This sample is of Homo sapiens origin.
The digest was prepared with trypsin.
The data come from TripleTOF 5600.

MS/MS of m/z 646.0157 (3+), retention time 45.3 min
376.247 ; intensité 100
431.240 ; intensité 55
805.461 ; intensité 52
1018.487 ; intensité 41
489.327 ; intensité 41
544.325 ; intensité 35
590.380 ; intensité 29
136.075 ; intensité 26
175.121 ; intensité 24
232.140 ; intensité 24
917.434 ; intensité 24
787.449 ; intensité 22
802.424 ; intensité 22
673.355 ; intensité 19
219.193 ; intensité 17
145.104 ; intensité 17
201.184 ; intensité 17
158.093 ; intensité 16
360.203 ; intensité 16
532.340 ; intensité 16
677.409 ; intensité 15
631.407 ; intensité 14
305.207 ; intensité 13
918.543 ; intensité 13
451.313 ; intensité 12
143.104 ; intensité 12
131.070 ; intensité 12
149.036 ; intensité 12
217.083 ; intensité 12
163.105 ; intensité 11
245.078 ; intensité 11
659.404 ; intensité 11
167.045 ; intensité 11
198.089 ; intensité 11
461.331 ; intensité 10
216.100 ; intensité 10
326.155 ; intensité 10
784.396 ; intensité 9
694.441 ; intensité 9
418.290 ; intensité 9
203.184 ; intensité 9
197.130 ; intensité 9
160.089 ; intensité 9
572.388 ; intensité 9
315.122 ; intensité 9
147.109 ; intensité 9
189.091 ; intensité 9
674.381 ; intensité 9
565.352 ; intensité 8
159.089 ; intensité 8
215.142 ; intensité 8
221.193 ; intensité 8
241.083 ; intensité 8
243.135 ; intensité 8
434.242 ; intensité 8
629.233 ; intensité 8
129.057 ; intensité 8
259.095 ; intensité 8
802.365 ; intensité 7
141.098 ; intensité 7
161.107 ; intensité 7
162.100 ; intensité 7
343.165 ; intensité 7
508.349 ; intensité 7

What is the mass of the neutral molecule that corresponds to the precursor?
1935.025 Da = 3 × (m/z − 1.00728).

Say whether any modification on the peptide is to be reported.
Yes, namely an iTRAQ 8-plex tag on the N-terminus.

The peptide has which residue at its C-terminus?
Arginine, i.e. R.

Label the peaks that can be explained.
376.25 (b1+), 431.24 (y4+), 805.46 (b5+), 1018.49 (y9+), 489.33 (b2+), 544.33 (y5+), 590.38 (b3+), 175.12 (y1+), 232.14 (y2+), 917.43 (y8+), 787.45 (b5-H2O+), 673.36 (y6+), 158.09 (y1-NH3+), 360.20 (y3+), 677.41 (b4+), 918.54 (b6+), 217.08 (int. TD), 245.08 (int. DE), 659.40 (b4-H2O+), 461.33 (a2+), 784.40 (y7-H2O+), 243.14 (int. EL)

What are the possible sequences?
[iTRAQ8plex]-ALTSQLTDEELAQGR
How sure: 99%

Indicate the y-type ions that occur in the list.
y1, y2, y3, y4, y5, y6, y8 and y9.

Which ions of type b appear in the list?
b1, b2, b3, b4, b5 and b6.

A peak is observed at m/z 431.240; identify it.
What appears at m/z 431.240 is y4+, namely the last 4 residues (AQGR), charge 1+.